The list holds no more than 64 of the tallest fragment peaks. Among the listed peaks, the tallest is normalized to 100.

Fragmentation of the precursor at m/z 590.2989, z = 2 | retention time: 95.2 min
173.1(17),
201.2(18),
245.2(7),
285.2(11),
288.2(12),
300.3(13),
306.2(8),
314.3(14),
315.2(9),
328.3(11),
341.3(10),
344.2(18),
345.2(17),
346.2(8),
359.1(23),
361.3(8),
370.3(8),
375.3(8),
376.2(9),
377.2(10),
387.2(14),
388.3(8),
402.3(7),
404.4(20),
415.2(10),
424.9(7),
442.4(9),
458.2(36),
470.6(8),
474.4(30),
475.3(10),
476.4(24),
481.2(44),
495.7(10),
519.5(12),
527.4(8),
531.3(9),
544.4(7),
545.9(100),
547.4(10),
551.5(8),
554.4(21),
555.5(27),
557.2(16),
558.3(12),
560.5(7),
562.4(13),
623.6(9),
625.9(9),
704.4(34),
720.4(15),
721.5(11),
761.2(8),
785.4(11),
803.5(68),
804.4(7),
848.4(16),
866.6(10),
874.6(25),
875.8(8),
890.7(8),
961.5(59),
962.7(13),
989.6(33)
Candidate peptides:
1) TVIQDFVADTA	confident, 99%
Mods: none; Cleavages seen: 7 of 10; Measured neutral mass: 1178.583 Da
Fragment ions:
306.2  y3
377.2  y4
476.4  y5
866.6  y8
201.2  b2
314.3  b3
442.4  b4
704.4  b6
803.5  b7
874.6  b8
989.6  b9
288.2  y3-H2O
720.4  y7-H2O
848.4  y8-H2O
785.4  b7-H2O
173.1  a2 or y2-H2O
804.4  b7 isotope

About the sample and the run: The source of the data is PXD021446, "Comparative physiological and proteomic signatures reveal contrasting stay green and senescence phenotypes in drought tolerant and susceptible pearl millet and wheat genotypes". Species listed for the study: Triticum aestivum and [Pennisetum] glaucum subsp. monodii. The sample: extract: total protein, SDS-PAGE pre-fractionated, in-gel tryptic digest. Cleaved with trypsin. Spectra were acquired by CID fragmentation; the instrument was LTQ Orbitrap Elite. Low-resolution MS/MS; allow 0.5 m/z on fragment masses.